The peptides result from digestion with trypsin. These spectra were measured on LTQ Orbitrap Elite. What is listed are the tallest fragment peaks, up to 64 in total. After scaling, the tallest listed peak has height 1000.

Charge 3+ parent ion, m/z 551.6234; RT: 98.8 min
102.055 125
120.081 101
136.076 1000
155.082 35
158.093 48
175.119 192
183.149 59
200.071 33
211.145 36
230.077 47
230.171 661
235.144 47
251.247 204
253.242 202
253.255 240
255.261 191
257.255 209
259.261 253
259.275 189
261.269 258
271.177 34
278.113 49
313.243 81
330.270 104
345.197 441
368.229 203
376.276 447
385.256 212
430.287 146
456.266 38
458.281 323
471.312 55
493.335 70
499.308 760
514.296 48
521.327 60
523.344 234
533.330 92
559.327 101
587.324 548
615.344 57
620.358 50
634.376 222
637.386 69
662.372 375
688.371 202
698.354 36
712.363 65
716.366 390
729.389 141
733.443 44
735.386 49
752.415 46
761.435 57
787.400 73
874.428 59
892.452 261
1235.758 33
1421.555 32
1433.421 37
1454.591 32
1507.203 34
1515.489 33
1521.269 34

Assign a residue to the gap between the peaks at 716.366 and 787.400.
Gap 71.034: alanine (A), residue mass 71.037.

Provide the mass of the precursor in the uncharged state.
1651.848 Da, the result of (m/z minus 1.00728) times 3.

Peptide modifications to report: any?
Yes, the following: a TMT 6/10/11-plex tag on the N-terminus and a TMT 6/10/11-plex tag on K10.

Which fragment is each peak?
y1: 376.276
y2: 523.344
y3: 637.386
y4: 752.415
b1: 345.197
b2: 458.281
b3: 587.324
b4: 716.366
b5: 787.400
y3-17: 620.358
y4-17: 735.386
b4-18: 698.354
a2: 430.287
a3: 559.327
a4: 688.371
E immonium: 102.055
F immonium: 120.081
whole tag: 230.171

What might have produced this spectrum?
[+229.1629]-DIEEANDNFK[+229.1629]
Chance of being right: 0.99

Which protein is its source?
Atlastin (MGAL_10B030732, A0A8B6CTY3), residues 411 to 420; the same sequence is also encoded elsewhere (other genes: 1).